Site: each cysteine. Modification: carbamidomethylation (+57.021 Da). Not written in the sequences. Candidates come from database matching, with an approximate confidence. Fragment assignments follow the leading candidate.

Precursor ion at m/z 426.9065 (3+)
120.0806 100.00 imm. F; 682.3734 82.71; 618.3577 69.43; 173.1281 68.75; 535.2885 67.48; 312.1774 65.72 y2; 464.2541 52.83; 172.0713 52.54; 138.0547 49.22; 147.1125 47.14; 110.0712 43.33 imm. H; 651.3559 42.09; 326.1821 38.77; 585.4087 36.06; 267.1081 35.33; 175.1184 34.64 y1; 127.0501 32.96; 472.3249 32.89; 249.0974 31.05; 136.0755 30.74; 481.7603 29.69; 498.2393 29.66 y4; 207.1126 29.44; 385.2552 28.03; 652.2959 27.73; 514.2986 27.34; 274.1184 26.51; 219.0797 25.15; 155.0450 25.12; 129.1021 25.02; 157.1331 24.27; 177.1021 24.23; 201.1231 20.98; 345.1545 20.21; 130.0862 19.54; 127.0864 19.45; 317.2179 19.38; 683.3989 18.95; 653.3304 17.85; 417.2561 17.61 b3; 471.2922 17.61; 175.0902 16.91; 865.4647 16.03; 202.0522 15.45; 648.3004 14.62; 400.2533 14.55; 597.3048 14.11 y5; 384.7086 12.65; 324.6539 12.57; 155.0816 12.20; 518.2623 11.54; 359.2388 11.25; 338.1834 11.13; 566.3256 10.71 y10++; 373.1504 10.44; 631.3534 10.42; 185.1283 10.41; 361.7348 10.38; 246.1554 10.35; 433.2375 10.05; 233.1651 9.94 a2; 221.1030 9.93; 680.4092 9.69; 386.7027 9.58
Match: FLRPPAVADHR, low, 50%; alternatively FIRPPAVADHR, low, 50%
I/L variants: identical fragment masses.
Neutral mass: 1277.698 Da

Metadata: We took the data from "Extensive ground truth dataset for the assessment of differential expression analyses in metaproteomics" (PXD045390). The peptides come from proteins digested with trypsin. Acquisition: HCD on Orbitrap Exploris 480.